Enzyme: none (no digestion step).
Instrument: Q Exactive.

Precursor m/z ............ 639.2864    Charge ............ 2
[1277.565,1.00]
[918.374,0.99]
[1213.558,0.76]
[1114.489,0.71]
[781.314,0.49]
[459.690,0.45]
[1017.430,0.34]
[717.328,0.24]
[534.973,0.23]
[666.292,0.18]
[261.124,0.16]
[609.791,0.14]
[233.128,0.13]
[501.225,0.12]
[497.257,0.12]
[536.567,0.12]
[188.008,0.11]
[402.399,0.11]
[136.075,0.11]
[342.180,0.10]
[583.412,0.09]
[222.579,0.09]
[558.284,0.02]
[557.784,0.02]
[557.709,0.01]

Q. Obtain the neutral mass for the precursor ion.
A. With 1.00728 as the proton mass, (m/z − 1.00728) × 2 = 1276.558 Da.

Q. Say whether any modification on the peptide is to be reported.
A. Yes. Modification list: oxidation on M10.

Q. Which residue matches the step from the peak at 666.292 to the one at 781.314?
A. A gap of 115.022 fits aspartate (D), residue mass 115.027.

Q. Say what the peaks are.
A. y5 666.292 | y6 +D 781.314 | y7 +H 918.374 | y7++ 459.690 | y8 +V 1017.430 | y9 +P 1114.489 | b2 +YP 261.124 | b4 +VH 497.257 | b3-H2O 342.180 | a2 233.128 | p 1277.565 | imm. Y 136.075

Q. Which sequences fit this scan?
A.
* YPVHDESRQM[Oxidation] | firm

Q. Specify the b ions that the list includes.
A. b2 and b4.

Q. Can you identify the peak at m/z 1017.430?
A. Peak at m/z 1017.430, assigned y8: the last 8 residues (VHDESRQM), charge 1+.

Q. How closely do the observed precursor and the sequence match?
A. The m/z calculates to 639.2826, so the error is +6.0 ppm.